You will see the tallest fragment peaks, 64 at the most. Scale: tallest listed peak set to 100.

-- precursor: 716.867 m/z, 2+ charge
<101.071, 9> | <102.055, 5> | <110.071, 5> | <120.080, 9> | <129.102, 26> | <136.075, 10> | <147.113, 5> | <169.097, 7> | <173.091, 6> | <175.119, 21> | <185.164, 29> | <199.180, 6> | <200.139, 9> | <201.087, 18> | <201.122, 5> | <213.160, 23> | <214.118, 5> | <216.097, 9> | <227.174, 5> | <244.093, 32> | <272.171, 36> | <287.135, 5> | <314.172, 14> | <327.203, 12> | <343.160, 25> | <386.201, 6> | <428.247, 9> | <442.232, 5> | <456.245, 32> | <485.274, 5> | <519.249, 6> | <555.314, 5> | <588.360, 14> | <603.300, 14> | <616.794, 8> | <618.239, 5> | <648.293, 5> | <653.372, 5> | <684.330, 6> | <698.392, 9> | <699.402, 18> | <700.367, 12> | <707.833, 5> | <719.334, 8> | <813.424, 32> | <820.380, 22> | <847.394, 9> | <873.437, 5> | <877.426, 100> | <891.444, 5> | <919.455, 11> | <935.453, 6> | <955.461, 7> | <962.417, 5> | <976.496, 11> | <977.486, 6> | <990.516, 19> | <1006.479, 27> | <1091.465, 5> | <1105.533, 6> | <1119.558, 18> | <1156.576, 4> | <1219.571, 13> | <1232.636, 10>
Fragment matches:
ion	m/z
y1 +R	175.119
y5	519.249
y6 +E	648.293
y7 +A	719.334
y8 +T	820.380
y9 +V	919.455
y10 +S	1006.479
y11 +L	1119.558
y12 +I	1232.636
b2 +AE	201.087
b3 +I	314.172
a2	173.091
immonium E	102.055
First choice: AEILSVTAEGDATR, confident
Chemical formula: C59H101N17O24; Monoisotopic mass: 1431.7205 Da; Bonds covered: 9 of 13; Precursor neutral mass: 1431.719 Da

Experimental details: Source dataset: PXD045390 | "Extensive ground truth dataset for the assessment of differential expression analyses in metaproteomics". Digest: trypsin. Tandem mass spectra were obtained on Orbitrap Exploris 480 by means of HCD fragmentation.